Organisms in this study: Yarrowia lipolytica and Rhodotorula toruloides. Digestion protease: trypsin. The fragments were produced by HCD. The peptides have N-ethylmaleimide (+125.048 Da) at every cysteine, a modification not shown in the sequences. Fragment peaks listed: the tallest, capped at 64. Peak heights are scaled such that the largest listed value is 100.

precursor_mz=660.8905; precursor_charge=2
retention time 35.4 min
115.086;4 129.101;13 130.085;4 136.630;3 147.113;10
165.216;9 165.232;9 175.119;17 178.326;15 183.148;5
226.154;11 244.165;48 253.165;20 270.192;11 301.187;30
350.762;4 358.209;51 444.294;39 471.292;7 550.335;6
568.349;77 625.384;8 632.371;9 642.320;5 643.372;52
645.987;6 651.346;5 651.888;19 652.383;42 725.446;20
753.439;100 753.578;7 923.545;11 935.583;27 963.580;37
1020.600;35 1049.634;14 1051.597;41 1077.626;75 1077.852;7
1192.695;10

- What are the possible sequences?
  LRGAGIGQPLGGPK
ID confidence: 0.99

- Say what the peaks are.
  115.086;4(unassigned) 129.101;13(y1-H2O) 130.085;4(y1-NH3) 136.630;3(unassigned) 147.113;10(y1)
165.216;9(unassigned) 165.232;9(unassigned) 175.119;17(unassigned) 178.326;15(unassigned) 183.148;5(unassigned)
226.154;11(y2-H2O) 244.165;48(y2) 253.165;20(b2-NH3) 270.192;11(b2) 301.187;30(y3)
350.762;4(unassigned) 358.209;51(y4) 444.294;39(unassigned) 471.292;7(y5) 550.335;6(b6-H2O)
568.349;77(b6) 625.384;8(b7) 632.371;9(unassigned) 642.320;5(unassigned) 643.372;52(unassigned)
645.987;6(unassigned) 651.346;5(unassigned) 651.888;19(prec-H2O 2+) 652.383;42(prec-NH3 2+) 725.446;20(a8)
753.439;100(b8) 753.578;7(unassigned) 923.545;11(y10) 935.583;27(a10) 963.580;37(b10)
1020.600;35(b11) 1049.634;14(unassigned) 1051.597;41(y12) 1077.626;75(b12) 1077.852;7(unassigned)
1192.695;10(unassigned)

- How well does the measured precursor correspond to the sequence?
  The calculated value is m/z 660.8910, and the resulting error is -0.7 ppm.

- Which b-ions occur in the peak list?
  b2, b6, b7, b8, b10, b11 and b12.